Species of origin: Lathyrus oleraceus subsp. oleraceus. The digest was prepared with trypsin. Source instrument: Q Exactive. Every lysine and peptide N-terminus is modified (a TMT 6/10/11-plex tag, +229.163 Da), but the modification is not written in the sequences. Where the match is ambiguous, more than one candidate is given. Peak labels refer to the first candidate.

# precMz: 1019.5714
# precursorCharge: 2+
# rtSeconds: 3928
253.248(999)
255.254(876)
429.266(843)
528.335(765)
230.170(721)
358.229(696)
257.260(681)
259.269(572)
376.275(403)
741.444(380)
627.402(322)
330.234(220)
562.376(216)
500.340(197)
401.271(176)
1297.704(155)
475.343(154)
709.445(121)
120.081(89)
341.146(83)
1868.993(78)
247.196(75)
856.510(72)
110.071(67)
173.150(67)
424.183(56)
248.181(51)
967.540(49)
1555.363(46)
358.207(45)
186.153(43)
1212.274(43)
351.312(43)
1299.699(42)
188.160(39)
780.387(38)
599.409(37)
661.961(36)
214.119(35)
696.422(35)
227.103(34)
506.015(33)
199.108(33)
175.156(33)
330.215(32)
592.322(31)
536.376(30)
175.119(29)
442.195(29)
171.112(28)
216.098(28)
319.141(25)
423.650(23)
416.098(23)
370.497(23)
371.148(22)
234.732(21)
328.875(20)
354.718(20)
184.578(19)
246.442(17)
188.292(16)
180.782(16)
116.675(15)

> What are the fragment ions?
120.081 -> imm(F), 171.112 -> int(AV), 199.108 -> int(PE-CO), 214.119 -> int(VN), 216.098 -> int(NT), 227.103 -> int(PE), 230.170 -> tag ion, 330.234 -> a1+, 341.146 -> int(NPE), 358.229 -> b1+, 376.275 -> y1+, 401.271 -> a2+, 429.266 -> b2+, 442.195 -> int(PENT), 475.343 -> y2+, 500.340 -> a3+, 528.335 -> b3+, 562.376 -> y3+, 599.409 -> a4+, 627.402 -> b4+, 709.445 -> y4+, 741.444 -> b5+, 856.510 -> y5+, 967.540 -> b7+, 1297.704 -> y9+

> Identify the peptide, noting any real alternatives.
- QAVVNPENTFFSVK	99%

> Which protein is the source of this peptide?
Stromal 70 kDa heat shock-related protein, chloroplastic (HSP70, Q02028, Pisum sativum), residues 123 to 136 (other genes whose proteins hold it: 1).

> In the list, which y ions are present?
y1, y2, y3, y4, y5 and y9.